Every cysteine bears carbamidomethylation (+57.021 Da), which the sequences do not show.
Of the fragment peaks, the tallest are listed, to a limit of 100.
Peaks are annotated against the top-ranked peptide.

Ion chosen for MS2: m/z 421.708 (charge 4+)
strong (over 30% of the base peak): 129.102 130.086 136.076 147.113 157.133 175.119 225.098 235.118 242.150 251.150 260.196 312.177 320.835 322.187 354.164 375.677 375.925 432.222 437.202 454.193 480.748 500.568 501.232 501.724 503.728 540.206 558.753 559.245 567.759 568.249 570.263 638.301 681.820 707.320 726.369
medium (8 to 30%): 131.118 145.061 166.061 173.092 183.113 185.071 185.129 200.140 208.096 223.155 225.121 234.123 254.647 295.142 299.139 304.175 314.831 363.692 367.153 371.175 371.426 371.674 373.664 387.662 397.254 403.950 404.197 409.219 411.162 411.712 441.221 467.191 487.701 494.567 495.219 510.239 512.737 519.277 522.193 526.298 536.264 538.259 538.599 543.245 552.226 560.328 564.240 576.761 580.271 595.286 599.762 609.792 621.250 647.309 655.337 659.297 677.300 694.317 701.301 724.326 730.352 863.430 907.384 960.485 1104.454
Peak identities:
147.113: y1
260.196: y2
397.254: y3
526.298: y4
655.337: y5
726.369: y6
363.692: y6 2+
863.430: y7
432.222: y7 2+
960.485: y8
480.748: y8 2+
320.835: y8 3+
609.792: y10 2+
638.301: y11 2+
681.820: y12 2+
500.568: y13 3+
375.677: y13 4+
538.259: y14 3+
403.950: y14 4+
185.129: b2
322.187: b3
409.219: b4
595.286: b6
724.326: b7
129.102: y1-H2O
130.086: y1-NH3
254.647: y4-H2O 2+
536.264: y9-H2O 2+
304.175: b3-H2O
157.133: a2
411.162: internal HSGE
467.191: internal HAEE
564.240: internal PHAEE
701.301: internal PHAEEH
375.925: y13 4+ isotope
Top candidate: ALHSGEEPHAEEHLK
Confidence in the match: 0.99
Modifications: none
Elemental formula: C72H110N22O25
Theoretical neutral mass: 1682.8012 Da
Source protein: Protein SON (SON, P18583)
Species: Homo sapiens

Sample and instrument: Organism of origin: Homo sapiens. Conditions of this sample: material: peripheral blood mononuclear cell nuclear extract; treatment: none (nuclear proteome); extract: nuclear extract, FASP digest; method: label-free, SAX fractionation; fraction: SAX pH 8. Fragmentation technique: HCD.